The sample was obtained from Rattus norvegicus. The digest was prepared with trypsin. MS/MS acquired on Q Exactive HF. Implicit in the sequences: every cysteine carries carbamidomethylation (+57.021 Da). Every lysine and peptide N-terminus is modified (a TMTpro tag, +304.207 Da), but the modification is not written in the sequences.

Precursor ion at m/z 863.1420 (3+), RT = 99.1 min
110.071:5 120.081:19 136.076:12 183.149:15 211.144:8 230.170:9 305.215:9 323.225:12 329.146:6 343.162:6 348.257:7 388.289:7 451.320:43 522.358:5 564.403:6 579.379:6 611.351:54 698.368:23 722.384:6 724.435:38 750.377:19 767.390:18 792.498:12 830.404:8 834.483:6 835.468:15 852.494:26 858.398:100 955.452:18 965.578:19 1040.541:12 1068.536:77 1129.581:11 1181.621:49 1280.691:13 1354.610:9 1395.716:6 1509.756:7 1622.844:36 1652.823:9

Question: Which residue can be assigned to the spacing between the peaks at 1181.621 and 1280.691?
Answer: With a residue mass of 99.068, valine (V) matches the gap of 99.070.

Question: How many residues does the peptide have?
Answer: Residues: 16.

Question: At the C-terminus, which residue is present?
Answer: K, lysine.

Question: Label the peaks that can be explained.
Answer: 451.320 (y1 +K), 611.351 (y2 +C), 724.435 (y3 +L), 852.494 (y4 +Q), 965.578 (y5 +L), 698.368 (b3 +ETY), 858.398 (b4 +C), 955.452 (b5 +P), 1068.536 (b6 +L), 1181.621 (b7 +I), 1280.691 (b8 +V), 1395.716 (b9 +D), 1509.756 (b10 +N), 1622.844 (b11 +L), 834.483 (y4-H2O), 835.468 (y4-NH3), 830.404 (a4), 1040.541 (a6), 183.149 (int(PL-CO)), 211.144 (int(PL)), 329.146 (int(VDN)), 343.162 (int(DNL)), 136.076 (imm(Y)), 305.215 (intact tag)

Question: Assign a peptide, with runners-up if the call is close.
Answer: ETYCPLIVDNLLQLCK 0.99

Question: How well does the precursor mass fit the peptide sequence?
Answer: The calculated m/z equals 863.1422; accordingly, the error equals -0.2 ppm.

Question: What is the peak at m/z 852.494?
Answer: Peak m/z 852.494 -> y4: the last 4 residues (QLCK), charge 1+.